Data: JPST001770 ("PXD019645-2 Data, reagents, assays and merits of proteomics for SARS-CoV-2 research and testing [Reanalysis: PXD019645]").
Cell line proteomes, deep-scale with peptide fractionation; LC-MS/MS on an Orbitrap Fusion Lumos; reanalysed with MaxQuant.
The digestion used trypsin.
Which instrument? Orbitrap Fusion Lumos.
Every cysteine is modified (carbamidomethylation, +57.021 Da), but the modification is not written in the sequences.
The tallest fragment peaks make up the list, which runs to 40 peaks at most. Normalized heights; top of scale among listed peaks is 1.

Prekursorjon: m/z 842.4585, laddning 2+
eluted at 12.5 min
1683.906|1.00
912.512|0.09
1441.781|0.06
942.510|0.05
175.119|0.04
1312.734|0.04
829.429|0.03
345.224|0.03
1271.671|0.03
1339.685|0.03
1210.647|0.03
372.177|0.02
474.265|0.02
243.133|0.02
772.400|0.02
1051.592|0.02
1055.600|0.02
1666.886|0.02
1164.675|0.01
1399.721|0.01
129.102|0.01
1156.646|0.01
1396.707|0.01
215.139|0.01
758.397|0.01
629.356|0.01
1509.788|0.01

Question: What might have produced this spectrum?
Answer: LEEMLRPLVEEGLR, secure, 99%

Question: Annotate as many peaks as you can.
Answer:
  175.119 y1
  215.139 a2
  243.133 b2
  345.224 y3
  372.177 b3
  474.265 y4
  772.400 b6
  912.512 y8
  1051.592 y9-NH3
  1164.675 y10-NH3
  1210.647 b10
  1312.734 y11
  1339.685 b11
  1396.707 b12
  1441.781 y12
  1509.788 b13
  1683.906 prec